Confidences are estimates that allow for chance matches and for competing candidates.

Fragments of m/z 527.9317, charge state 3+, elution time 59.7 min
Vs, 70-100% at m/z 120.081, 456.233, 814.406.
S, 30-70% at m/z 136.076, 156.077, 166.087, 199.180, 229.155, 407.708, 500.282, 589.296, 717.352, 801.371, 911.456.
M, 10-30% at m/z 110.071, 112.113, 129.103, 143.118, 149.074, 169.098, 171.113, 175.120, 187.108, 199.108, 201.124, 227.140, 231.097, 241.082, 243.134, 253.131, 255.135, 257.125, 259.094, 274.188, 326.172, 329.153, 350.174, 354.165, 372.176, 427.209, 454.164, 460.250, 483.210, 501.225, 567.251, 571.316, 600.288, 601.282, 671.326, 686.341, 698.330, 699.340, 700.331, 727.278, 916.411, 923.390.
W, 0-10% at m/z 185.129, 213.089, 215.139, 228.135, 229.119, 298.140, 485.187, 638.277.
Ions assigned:
ion	m/z
y(1)	175.12
y(2)	274.19
y(4)	460.25
y(5)	589.30
y(6)	717.35
y(7)	814.41
y(7)++	407.71
y(8)	911.46
y(8)++	456.23
b(2)	259.09
b(3)	372.18
b(4)	501.23
b(5)	600.29
b(6)	671.33
y(6)-H2O	699.34
y(6)-NH3	700.33
y(6)-H2O++	350.17
b(2)-H2O	241.08
b(3)-H2O	354.17
b(4)-H2O	483.21
a(2)	231.10
int(VA-CO)	143.12
int(AP)	169.10
int(VA)	171.11
int(EV-CO)	201.12
int(EI-CO)	215.14
int(EV)	229.12
int(EI)	243.13
int(PPQEGE)	638.28
Sequence: EEIEVAPPQEGEVR [0.99]
Chemical formula: C67H108N18O26
Calculated monoisotopic mass: 1580.7682 Da
Matched intensity: 49%
Taxon: Danio rerio
Precursor neutral mass: 1580.773 Da
Specificity: one end was not made by the enzyme
Residues whose order the peaks leave open: G11-E12

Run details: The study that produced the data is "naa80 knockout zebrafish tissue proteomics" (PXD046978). In terms of species, the sample is from Danio rerio. Experimental condition: material: gut; genotype: wild type. Protein digestion was performed with trypsin. Measured on Orbitrap Exploris 480 (HCD).